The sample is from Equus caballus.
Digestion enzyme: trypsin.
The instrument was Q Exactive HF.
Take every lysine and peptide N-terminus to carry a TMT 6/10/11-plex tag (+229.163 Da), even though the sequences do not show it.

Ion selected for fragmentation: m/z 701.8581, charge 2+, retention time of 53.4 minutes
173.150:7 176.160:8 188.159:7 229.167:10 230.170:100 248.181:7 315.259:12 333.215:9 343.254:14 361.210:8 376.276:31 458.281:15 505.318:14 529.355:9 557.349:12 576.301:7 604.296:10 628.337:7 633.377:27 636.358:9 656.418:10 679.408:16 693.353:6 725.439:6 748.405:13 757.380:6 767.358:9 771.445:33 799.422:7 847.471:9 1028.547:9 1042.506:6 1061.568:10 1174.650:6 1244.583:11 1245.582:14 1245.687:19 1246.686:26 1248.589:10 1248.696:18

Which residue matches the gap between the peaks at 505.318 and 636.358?
A gap of 131.040 fits methionine (M), residue mass 131.040.

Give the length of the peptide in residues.
The peptide is 7 residues long.

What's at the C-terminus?
K = lysine.

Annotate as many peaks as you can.
y1 +K (376.276), y2 +E (505.318), y3 +M (636.358), y4 +Y (799.422), y6 +NE (1042.506), b1 +M (361.210), b3 +NE (604.296), b4 +Y (767.358), a1 (333.215), a3 (576.301), cleaved tag (230.170)

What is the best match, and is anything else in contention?
  MNEYMEK, 0.99

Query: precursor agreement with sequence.
Compared with the calculated m/z (701.8592), the error amounts to -1.5 ppm.

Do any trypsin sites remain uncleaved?
No missed sites.

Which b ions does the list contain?
b1, b3 and b4.